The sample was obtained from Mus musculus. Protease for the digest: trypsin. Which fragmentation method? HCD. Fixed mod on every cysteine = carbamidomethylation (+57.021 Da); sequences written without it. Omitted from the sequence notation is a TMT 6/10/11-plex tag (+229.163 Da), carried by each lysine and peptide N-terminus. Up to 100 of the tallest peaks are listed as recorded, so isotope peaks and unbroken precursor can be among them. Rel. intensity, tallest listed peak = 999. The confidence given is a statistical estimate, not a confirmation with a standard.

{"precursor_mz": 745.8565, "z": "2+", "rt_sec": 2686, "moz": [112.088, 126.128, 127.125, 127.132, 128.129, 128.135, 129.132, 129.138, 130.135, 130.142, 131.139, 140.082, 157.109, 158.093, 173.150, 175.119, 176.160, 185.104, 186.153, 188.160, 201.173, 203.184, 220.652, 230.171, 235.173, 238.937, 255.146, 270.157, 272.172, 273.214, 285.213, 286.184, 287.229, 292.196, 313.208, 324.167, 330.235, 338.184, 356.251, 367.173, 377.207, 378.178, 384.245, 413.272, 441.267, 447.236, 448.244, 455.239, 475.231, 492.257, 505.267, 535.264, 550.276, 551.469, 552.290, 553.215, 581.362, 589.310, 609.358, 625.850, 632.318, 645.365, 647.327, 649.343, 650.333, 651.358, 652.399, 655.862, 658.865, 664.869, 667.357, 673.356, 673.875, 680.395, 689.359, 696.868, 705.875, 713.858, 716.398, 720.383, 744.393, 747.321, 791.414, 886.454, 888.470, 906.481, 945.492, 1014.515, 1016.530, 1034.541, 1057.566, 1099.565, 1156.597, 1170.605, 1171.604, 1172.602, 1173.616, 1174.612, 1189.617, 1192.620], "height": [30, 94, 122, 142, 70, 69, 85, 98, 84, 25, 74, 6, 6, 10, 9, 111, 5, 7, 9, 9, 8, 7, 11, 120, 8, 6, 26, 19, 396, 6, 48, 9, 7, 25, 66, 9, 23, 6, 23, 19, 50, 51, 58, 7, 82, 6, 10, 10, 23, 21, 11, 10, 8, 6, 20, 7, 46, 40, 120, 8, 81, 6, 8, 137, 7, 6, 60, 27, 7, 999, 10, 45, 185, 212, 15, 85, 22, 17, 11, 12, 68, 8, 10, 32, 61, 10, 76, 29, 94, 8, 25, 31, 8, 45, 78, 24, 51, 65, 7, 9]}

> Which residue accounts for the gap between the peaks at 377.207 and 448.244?
The residue matching the gap of 71.037 is alanine (A), residue mass 71.037.

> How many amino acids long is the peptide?
Its length is 13 residues.

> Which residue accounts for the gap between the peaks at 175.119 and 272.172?
The spacing of 97.053 matches proline (P), whose residue mass is 97.053.

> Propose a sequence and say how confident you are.
M[Oxidation]AGPAAPPGGS[Phospho]PR [0.99]

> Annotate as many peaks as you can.
* 112.088 = R-17 immonium
* 126.128 = reporter
* 127.125 = reporter
* 127.132 = reporter
* 128.129 = reporter
* 128.135 = reporter
* 129.132 = reporter
* 129.138 = reporter
* 130.135 = reporter
* 130.142 = reporter
* 131.139 = reporter
* 157.109 = y1-18
* 158.093 = y1-17
* 175.119 = y1
* 230.171 = whole tag
* 255.146 = y2-17
* 272.172 = y2
* 377.207 = b1
* 384.245 = b2-64
* 441.267 = b3-64
* 448.244 = b2
* 455.239 = y5-98
* 505.267 = b3
* 552.290 = y6-98
* 553.215 = y5
* 609.358 = b5-64
* 645.365 = a5
* 649.343 = y7-98
* 673.356 = b5
* 680.395 = b6-64
* 696.868 = p-98^2+
* 713.858 = p-64^2+
* 720.383 = y8-98
* 791.414 = y9-98
* 888.470 = y10-98
* 945.492 = y11-98
* 1016.530 = y12-98
* 1034.541 = b10-18

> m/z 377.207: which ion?
That peak, m/z 377.207, is b1: the first residue (M), charge 1+.

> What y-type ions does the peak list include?
y1, y2 and y5.

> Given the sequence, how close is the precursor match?
Expected m/z 745.8549; deviation +2.2 ppm.

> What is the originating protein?
Voltage-dependent P/Q-type calcium channel subunit alpha-1A (Cacna1a, P97445), residues 2263 to 2275.